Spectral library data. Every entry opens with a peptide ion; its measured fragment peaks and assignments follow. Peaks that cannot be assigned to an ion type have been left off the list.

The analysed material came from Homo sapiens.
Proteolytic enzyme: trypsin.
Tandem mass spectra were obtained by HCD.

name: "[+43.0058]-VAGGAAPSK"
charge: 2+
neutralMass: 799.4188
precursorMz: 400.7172
peaks:
  - [101.071, 81, "int AG-28"]
  - [115.051, 66, "int GG"]
  - [115.087, 1000, "a1"]
  - [129.066, 55, "int AG"]
  - [129.102, 250, "y1-18"]
  - [130.086, 62, "y1-17"]
  - [143.082, 752, "b1"]
  - [147.113, 150, "y1"]
  - [157.097, 39, "int PS-28"]
  - [169.097, 81, "int AP"]
  - [185.092, 275, "int PS"]
  - [186.088, 62, "int AGG"]
  - [214.119, 166, "b2"]
  - [217.119, 50, "y2-17"]
  - [228.134, 57, "y5-18(2+)"]
  - [234.145, 55, "y2"]
  - [257.125, 59, "int AGGA"]
  - [271.140, 41, "b3"]
  - [313.186, 55, "y3-18"]
  - [328.162, 62, "b4"]
  - [329.680, 32, "y8(2+)"]
  - [331.198, 500, "y3"]
  - [473.272, 48, "y5"]
  - [530.294, 121, "y6"]
  - [587.315, 620, "y7"]
  - [658.352, 675, "y8"]
Match probability: 0.99